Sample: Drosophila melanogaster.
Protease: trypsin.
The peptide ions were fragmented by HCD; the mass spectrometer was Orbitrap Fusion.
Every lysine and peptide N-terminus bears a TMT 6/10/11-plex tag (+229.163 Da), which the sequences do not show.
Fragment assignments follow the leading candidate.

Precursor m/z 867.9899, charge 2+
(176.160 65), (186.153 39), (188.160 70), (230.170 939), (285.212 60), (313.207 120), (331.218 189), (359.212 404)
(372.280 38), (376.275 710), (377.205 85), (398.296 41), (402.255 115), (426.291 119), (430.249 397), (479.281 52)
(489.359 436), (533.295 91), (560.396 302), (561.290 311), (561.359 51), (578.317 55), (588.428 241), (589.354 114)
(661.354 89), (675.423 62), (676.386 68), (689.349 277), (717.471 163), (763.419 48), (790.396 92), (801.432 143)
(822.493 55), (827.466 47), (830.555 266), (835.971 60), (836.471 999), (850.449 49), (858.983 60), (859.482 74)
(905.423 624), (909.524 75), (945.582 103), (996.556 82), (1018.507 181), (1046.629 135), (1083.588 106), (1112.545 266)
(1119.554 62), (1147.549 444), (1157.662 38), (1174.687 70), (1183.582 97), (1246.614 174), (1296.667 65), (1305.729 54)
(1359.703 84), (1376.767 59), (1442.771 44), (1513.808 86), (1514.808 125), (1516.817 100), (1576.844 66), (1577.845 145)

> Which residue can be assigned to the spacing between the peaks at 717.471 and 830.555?
A gap of 113.084 fits leucine or isoleucine (L/I), residue mass 113.084.

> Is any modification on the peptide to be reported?
No, none.

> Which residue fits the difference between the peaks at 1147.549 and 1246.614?
Taking the difference yields 99.065, in agreement with valine (V), residue mass 99.068.

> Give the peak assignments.
* 376.28 = y1 +K
* 489.36 = y2 +L
* 588.43 = y3 +V
* 717.47 = y4 +E
* 830.56 = y5 +L
* 945.58 = y6 +D
* 1046.63 = y7 +T
* 1174.69 = y8 +Q
* 1305.73 = y9 +M
* 1376.77 = y10 +A
* 359.21 = b1 +E
* 430.25 = b2 +A
* 561.29 = b3 +M
* 689.35 = b4 +Q
* 790.40 = b5 +T
* 905.42 = b6 +D
* 1018.51 = b7 +L
* 1147.55 = b8 +E
* 1246.61 = b9 +V
* 1359.70 = b10 +L
* 1157.66 = y8-17
* 331.22 = a1
* 402.26 = a2
* 533.30 = a3
* 661.35 = a4
* 1119.55 = a8
* 858.98 = prec-18^2
* 859.48 = prec-17^2
* 230.17 = whole tag

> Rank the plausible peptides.
#1 EAMQTDLEVLK, 0.99
Likely also present: M[+15.9949]LYSSSFDALK (2+), giving y3 560.40, y4 675.42, y5 822.49, y6 909.52, y7 996.56, y8 1083.59